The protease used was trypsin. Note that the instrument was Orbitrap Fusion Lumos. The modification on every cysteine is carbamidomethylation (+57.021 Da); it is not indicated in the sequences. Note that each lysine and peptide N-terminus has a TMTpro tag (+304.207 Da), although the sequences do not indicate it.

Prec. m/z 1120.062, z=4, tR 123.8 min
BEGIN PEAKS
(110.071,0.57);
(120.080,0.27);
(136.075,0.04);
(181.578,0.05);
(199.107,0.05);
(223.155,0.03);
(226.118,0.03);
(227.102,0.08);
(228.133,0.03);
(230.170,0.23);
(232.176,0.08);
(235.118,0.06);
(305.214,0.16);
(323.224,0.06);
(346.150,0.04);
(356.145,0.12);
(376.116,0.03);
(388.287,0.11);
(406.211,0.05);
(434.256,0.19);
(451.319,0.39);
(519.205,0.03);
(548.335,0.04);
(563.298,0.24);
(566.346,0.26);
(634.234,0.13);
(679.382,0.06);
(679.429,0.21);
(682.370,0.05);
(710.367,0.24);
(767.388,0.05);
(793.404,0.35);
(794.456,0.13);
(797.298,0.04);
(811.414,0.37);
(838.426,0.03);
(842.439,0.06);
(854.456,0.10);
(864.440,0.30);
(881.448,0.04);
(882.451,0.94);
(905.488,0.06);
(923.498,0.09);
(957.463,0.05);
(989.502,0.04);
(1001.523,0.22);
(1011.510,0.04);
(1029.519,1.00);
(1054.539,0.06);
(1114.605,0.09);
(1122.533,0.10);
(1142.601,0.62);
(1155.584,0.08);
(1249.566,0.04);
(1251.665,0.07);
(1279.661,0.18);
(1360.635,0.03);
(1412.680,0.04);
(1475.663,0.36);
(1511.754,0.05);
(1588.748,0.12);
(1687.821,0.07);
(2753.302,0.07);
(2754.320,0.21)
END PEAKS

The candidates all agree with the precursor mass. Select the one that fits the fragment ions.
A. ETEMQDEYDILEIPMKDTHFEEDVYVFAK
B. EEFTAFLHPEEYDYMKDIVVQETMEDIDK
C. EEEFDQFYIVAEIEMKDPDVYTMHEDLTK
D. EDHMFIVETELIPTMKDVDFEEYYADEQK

Select B (EEFTAFLHPEEYDYMKDIVVQETMEDIDK).

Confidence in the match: 99%
Matched peaks: 1029.519: b6+ | 882.451: b5+ | 1142.601: b7+ | 110.071: imm. H | 451.319: y1+ | 811.414: b4+ | 793.404: b4-H2O+ | 864.440: b5-H2O+ | 120.080: imm. F | 566.346: y2+ | 563.298: b2+ | 710.367: b3+ | 1001.523: a6+ | 679.429: y3+ | 2754.320: b17+ | 434.256: b1+ | 1279.661: b8+ | 305.214: intact tag | 794.456: y4+ | 634.234: internal PEEYD | 356.145: internal PEE | 854.456: a5+ | 923.498: y5+ | 1114.605: a7+ | 1155.584: y7+ | 227.102: internal PE | 1251.665: a8+ | 842.439: internal DYMK | 1054.539: y6+ | 905.488: y5-H2O+ | 235.118: internal HP | 682.370: a3+ | 199.107: internal PE-CO | 1511.754: y10+ | 1011.510: b6-H2O+ | 1412.680: y9+ | 136.075: imm. Y | 797.298: internal PEEYDY | 548.335: y2-H2O+ | 989.502: b19+++ | 228.133: internal VQ | 519.205: internal PEEY | 376.116: internal MED